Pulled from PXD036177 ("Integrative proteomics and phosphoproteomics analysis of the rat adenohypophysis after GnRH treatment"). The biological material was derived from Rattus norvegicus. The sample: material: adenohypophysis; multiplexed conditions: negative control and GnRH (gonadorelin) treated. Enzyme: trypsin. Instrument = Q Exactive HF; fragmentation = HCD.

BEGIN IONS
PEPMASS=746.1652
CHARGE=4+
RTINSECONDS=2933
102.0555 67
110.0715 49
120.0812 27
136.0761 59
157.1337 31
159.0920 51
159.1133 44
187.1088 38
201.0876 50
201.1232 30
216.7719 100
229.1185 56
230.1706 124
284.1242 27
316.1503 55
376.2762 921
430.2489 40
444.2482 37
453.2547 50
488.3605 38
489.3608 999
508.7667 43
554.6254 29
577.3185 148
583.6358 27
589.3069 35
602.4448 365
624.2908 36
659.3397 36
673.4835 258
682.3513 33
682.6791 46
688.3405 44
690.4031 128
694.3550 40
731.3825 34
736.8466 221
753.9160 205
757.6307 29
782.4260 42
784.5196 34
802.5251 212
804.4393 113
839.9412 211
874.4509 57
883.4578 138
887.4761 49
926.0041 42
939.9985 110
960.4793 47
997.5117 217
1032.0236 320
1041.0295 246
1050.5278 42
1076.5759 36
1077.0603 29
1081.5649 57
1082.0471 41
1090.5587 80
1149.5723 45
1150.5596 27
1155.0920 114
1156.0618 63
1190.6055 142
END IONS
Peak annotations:
489.3608  y(2)
376.2762  y(1)
602.4448  y(3)
1032.0236  b(15)-H2O++
673.4835  y(4)
1041.0295  b(15)++
997.5117  b(14)++
802.5251  y(5)
839.9412  b(11)++
753.9160  b(9)++
577.3185  b(3)
1190.6055  b(18)++
883.4578  b(12)++
690.4031  b(4)
230.1706  intact tag
1155.0920  b(17)++
804.4393  b(5)
939.9985  b(13)++
1090.5587  b(16)++
102.0555  immonium E
1081.5649  b(16)-H2O++
874.4509  b(12)-H2O++
229.1185  int. LD
316.1503  int. DSL
201.0876  int. EA
887.4761  b(6)-H2O
1149.5723  b(8)
159.1133  int. SV-CO
782.4260  b(10)++
1082.0471  b(16)-NH3++
430.2489  b(2)
187.1088  int. SV
784.5196  y(5)-H2O
201.1232  int. SL
120.0812  immonium F
Peptide matches:
1) (+229.16)-EAFLNTEDK(+229.16)GDSLDSVEALIK(+229.16), probability 0.99
Mods: a TMT 6/10/11-plex tag on the N-terminus, a TMT 6/10/11-plex tag on K9 and a TMT 6/10/11-plex tag on K21
Theoretical neutral mass: 2980.6213 Da
Precursor mass error: +3.5 ppm
Share of listed intensity explained: 81%
Bonds covered: 17 of 20
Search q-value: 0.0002
Observed mass: 2980.632 Da
Order taken from the database: E1-A2, T6-D8